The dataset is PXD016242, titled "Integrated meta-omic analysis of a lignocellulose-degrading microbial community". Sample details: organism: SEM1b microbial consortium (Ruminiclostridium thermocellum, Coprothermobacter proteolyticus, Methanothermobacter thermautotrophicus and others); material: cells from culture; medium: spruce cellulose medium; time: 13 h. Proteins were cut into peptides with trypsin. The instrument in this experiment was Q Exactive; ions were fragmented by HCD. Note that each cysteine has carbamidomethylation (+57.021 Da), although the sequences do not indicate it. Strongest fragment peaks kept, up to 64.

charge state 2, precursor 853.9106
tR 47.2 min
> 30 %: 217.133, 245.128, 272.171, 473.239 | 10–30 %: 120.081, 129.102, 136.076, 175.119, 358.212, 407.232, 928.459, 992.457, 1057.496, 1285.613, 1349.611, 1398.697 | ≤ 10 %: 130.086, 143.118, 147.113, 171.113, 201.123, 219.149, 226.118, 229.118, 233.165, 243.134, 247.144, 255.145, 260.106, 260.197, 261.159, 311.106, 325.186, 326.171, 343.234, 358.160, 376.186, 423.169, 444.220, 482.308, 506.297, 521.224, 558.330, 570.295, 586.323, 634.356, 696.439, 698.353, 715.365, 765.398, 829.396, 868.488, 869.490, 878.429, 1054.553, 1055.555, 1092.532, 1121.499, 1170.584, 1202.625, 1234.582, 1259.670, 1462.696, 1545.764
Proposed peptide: PFIDLEYMQYM(ox)LK
Assignment confidence: almost certain
PTMs: oxidation on M11
Formula: C80H119N15O22S2
Calculated mass: 1705.8096 Da
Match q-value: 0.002
Neutral mass: 1705.807 Da
Specificity: one end was not made by the enzyme
Order not shown by the fragments: P1-F2
Peak labels: {"120.08": "imm F", "129.10": "y1-H2O+", "130.09": "y1-NH3+", "136.08": "imm Y", "147.11": "y1+", "201.12": "internal-ID-CO", "217.13": "a2+", "229.12": "internal-ID", "233.17": "internal-FI-CO", "243.13": "internal-LE", "245.13": "b2+", "260.11": "internal-MQ", "260.20": "y2+", "261.16": "internal-FI", "311.11": "internal-YM(ox)", "343.23": "y3-CH4SO+", "358.16": "internal-DLE", "358.21": "b3+", "376.19": "internal-FID", "407.23": "y3+", "423.17": "internal-YMQ", "473.24": "b4+", "506.30": "y4-CH4SO+", "521.22": "internal-DLEY", "558.33": "a5+", "570.30": "y4+", "586.32": "b5+", "634.36": "y5-CH4SO+", "698.35": "y5+", "715.37": "b6+", "765.40": "y6-CH4SO+", "829.40": "y6+", "878.43": "b7+", "928.46": "y7-CH4SO+", "992.46": "y7+", "1057.50": "y8-CH4SO+", "1121.50": "y8+", "1170.58": "y9-CH4SO+", "1234.58": "y9+", "1285.61": "y10-CH4SO+", "1349.61": "y10+", "1398.70": "y11-CH4SO+", "1462.70": "y11+", "1545.76": "y12-CH4SO+"}